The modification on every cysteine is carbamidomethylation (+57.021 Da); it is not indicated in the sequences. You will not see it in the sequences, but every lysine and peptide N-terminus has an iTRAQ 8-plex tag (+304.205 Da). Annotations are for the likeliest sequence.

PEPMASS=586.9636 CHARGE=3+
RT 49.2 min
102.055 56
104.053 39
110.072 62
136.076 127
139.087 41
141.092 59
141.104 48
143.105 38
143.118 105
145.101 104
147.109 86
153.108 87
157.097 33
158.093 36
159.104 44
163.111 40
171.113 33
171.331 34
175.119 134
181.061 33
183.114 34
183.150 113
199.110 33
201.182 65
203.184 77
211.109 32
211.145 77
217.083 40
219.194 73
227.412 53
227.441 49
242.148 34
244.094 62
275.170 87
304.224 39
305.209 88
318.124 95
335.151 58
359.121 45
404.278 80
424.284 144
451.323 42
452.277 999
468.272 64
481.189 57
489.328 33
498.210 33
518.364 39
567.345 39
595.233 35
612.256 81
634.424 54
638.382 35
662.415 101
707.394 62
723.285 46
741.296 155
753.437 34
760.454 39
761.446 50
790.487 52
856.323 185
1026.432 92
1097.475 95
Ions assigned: y1 (175.119); y2 (335.151); y3 (498.210); y4 (612.256); y5 (741.296); y6 (856.323); y8 (1026.432); y9 (1097.475); b1 (452.277); b3 (662.415); b5 (790.487); y1-NH3 (158.093); y2-NH3 (318.124); y3-NH3 (481.189); y4-NH3 (595.233); y5-H2O (723.285); a1 (424.284); a3 (634.424); int. GL-CO (143.118); int. GL (171.113); int. PL-CO (183.150); int. PL (211.145); int. LAG (242.148); int. EN (244.094); int. DEN (359.121); immonium E (102.055); immonium Y (136.076)
Top hit: FPLAGLDENYCR (99%)
Modifications: only the fixed ones
Calculated monoisotopic mass: 1757.8714 Da
Intensity explained: 62%
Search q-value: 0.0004
Measured neutral mass: 1757.869 Da
Order not fixed by the main ion series: P2-L3

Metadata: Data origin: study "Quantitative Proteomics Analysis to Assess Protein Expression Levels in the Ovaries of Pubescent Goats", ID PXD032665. Biological source: Capra hircus. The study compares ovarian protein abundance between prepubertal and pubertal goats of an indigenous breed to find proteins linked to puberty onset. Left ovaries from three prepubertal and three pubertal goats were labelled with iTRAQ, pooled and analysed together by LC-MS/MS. Proteins were cut into peptides with trypsin. For these measurements the instrument was Q Exactive HF.